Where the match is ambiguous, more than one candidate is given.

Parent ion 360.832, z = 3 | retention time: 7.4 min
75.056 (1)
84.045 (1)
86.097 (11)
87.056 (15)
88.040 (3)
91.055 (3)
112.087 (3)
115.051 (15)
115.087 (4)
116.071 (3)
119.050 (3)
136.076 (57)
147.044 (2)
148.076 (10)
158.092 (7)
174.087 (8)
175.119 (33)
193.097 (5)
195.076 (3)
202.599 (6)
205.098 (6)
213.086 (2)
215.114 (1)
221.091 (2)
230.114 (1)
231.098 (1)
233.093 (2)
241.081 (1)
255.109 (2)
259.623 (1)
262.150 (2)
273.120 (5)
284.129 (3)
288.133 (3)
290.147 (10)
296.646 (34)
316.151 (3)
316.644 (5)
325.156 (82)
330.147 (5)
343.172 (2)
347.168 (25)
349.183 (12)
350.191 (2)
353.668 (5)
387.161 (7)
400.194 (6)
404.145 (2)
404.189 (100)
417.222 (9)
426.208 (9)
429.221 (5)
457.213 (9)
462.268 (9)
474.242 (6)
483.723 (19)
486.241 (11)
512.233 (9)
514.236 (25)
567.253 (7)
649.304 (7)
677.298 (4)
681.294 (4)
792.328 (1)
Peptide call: GGDR[+14.0157]GGYGGDR (0.99)
Molecular formula: C42H65N17O17
Monoisotopic mass: 1079.4744 Da
Intensity explained: 65%
Measured neutral mass: 1079.474 Da
Residues the ladder does not order: none
Fragment matches:
  87.056 a2
  88.040 D immonium
  112.087 R-NH3 immonium
  115.051 b2
  136.076 Y immonium
  158.092 y1-NH3
  174.087 y3^2
  175.119 y1
  193.097 internal GY-CO
  202.599 y4^2
  221.091 internal GY
  273.120 y2-NH3
  284.129 y5^2
  290.147 y2
  330.147 b7-H2O^2
  343.172 internal GDR[+14.0157]
  347.168 y3
  387.161 y4-NH3
  400.194 b4
  404.189 y4
  426.208 y8^2
  429.221 a5
  457.213 b5
  483.723 y9^2
  486.241 a6
  512.233 y10^2
  514.236 b6
  567.253 y5
  649.304 a7
  677.298 b7
  681.294 y7

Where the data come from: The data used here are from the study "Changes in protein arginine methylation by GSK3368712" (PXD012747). Derived from Homo sapiens. Digestion: trypsin. Fragmentation = HCD.